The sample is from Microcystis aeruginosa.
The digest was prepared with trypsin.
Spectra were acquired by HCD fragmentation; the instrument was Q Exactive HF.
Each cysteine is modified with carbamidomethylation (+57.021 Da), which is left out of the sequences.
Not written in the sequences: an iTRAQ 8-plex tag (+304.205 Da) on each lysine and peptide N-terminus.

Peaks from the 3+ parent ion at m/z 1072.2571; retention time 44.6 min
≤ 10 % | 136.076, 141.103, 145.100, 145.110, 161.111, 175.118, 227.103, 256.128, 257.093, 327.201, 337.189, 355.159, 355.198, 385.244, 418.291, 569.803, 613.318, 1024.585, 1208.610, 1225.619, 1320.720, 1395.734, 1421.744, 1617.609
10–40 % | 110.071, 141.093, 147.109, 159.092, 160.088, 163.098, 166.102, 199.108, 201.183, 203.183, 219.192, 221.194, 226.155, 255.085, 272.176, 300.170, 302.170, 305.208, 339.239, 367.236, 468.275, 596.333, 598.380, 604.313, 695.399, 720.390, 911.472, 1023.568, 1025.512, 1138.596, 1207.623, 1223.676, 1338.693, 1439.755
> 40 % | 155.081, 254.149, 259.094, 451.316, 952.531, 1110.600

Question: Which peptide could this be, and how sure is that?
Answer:
1. YQVTDNISITPGVIWISAPEQFK - 99%

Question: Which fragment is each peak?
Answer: Imm-Y 136.076; internal-PG 155.081; Imm-W 159.092; internal-TP 199.108; internal-PE 227.103; internal-PGV 254.149; internal-TPG 256.128; internal-IW-CO 272.176; internal-IW 300.170; internal-SIT 302.170; intact tag 305.208; internal-PEQ 355.159; internal-TPGV 355.198; y1 451.316; b1 468.275; b2 596.333; y2 598.380; b3 695.399; b5 911.472; y5 952.531; y6 1023.568; b6 1025.512; y7 1110.600; b7 1138.596; b8-H2O 1207.623; b8-NH3 1208.610; y8 1223.676; b8 1225.619; b9 1338.693; b10-H2O 1421.744; b10 1439.755

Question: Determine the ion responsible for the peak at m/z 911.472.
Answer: That peak, m/z 911.472, is b5: the first 5 residues (YQVTD), charge 1+.

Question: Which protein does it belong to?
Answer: Porin type major outer membrane protein (MAE_06090, B0JPC0), residues 578 to 600.

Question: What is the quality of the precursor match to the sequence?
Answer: That is an error of -1.3 ppm, since the calculated m/z is 1072.2585.

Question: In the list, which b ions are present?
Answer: b1, b2, b3, b5, b6, b7, b8, b9 and b10.